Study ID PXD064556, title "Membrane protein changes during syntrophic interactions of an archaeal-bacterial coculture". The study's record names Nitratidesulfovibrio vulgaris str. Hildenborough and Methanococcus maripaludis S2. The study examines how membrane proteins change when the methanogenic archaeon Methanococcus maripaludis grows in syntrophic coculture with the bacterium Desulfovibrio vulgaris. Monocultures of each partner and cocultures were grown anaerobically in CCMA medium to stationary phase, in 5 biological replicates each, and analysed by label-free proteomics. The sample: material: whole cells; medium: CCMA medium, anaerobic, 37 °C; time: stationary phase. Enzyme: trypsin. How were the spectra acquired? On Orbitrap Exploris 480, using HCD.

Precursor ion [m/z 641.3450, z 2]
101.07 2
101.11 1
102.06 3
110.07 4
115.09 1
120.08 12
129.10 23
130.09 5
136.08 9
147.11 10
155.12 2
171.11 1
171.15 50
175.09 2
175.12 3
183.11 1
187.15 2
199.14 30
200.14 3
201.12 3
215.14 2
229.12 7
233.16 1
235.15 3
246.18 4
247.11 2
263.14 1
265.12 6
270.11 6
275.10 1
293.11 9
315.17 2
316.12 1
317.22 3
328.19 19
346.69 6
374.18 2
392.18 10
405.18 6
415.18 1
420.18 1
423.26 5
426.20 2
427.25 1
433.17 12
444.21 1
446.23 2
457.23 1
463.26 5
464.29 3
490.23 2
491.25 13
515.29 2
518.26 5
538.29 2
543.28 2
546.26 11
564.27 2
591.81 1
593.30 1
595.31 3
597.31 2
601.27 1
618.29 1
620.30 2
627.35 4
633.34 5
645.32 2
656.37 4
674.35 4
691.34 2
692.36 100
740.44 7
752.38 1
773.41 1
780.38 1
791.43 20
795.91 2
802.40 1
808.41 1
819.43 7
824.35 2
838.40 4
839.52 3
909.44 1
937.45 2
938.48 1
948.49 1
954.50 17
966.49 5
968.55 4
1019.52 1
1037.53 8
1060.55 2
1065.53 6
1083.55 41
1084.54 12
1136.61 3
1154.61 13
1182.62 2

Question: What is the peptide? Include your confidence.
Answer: VVEYVPGDYIK (high)

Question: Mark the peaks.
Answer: y1 at 147.11; y3 at 423.26; y4 at 538.29; y5 at 595.31; y6 at 692.36; y6^2 at 346.69; y7 at 791.43; y8 at 954.50; y9 at 1083.55; y10 at 1182.62; y10^2 at 591.81; b2 at 199.14; b3 at 328.19; b4 at 491.25; y1-18 at 129.10; y1-17 at 130.09; y6-18 at 674.35; y9-18 at 1065.53; a2 at 171.15; a4 at 463.26; int. VE-28 at 201.12; int. VE at 229.12; int. YV-28 at 235.15; int. YV at 263.14; int. EY-28 at 265.12; int. PGD at 270.11; int. EY-18 at 275.10; int. EY at 293.11; int. VEY-18 at 374.18; int. VEY at 392.18; int. PGDY at 433.17; int. PGDYI at 546.26; imm. K at 101.11; imm. E at 102.06; imm. Y at 136.08

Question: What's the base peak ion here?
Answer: m/z 692.36 is due to y6, that is, the last 6 residues (PGDYIK), charge 1+.

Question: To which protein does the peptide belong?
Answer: 3-hydroxyacyl-[acyl-carrier-protein] dehydratase FabZ (fabZ, P61452, Nitratidesulfovibrio vulgaris), residues 30 to 40.

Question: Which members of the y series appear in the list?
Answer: y1, y3, y4, y5, y6, y7, y8, y9 and y10.

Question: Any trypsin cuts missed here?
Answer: Missed cleavages: none.